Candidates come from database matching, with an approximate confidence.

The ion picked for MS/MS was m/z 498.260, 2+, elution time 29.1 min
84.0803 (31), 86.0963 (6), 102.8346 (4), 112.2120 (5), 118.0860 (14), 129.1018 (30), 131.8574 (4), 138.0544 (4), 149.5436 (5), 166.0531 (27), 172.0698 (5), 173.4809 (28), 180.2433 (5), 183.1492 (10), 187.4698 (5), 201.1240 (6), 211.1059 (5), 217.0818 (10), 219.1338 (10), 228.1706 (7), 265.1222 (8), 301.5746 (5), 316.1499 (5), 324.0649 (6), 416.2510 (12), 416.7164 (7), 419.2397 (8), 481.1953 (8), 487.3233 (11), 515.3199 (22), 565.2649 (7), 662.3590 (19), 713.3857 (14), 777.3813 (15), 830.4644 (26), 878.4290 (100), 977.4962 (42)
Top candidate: KVSTVM(ox)DTV
How sure: almost certain
Mods: oxidation on M6; Chemical formula: C41H74N10O16S; Monoisotopic mass: 994.5005 Da; Species: Homo sapiens
Labelled peaks:
118.09 → y1
219.13 → y2
481.20 → y4
228.17 → b2
416.25 → b4
515.32 → b5
662.36 → b6
777.38 → b7
878.43 → b8
201.12 → y2-18
316.15 → y3-18
713.39 → b7-64
487.32 → a5
217.08 → internal DT
84.08 → immonium K-17

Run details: Species sampled: Homo sapiens. Sample details: run type: fraction series; strain: SK-N-MC expressing HLA-A*02:01; material: cells; health: Ewing sarcoma; treatment: untreated; extract: HLA class I peptides (bb7.2 immunoprecipitation); fraction: 6. The peptides were analyzed without enzymatic digestion. Instrument = Orbitrap Fusion.